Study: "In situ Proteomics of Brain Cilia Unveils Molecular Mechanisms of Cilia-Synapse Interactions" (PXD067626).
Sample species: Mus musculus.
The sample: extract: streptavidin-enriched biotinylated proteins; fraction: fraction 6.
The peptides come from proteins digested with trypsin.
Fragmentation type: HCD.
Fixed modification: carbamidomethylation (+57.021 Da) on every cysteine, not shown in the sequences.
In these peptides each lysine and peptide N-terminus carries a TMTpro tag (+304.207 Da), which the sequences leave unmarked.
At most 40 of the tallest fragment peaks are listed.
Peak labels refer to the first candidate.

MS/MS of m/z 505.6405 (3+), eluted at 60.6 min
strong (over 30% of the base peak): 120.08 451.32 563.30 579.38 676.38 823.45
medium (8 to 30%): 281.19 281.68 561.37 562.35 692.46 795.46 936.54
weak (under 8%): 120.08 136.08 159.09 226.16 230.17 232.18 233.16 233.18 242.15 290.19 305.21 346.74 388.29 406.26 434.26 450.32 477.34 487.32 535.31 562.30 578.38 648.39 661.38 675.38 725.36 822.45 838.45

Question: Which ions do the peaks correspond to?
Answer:
120.08	Imm-F
226.16	y1 2+
242.15	internal-IQ
281.68	y2-NH3 2+
290.19	y2 2+
305.21	intact tag
346.74	y3 2+
406.26	a1
434.26	b1
451.32	y1
535.31	a2
561.37	y2-H2O
562.35	y2-NH3
563.30	b2
579.38	y2
648.39	a3
676.38	b3
692.46	y3
795.46	a4
823.45	b4
936.54	b5

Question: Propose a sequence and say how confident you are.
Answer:
1) EELFIQK, 0.95

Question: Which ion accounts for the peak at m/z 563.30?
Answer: The peak at m/z 563.30 belongs to b2, i.e. the first 2 residues (EE), charge 1+.

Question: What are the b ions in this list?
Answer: b1, b2, b3, b4 and b5.

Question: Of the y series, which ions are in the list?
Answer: y1, y2 and y3.

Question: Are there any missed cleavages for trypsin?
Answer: Zero.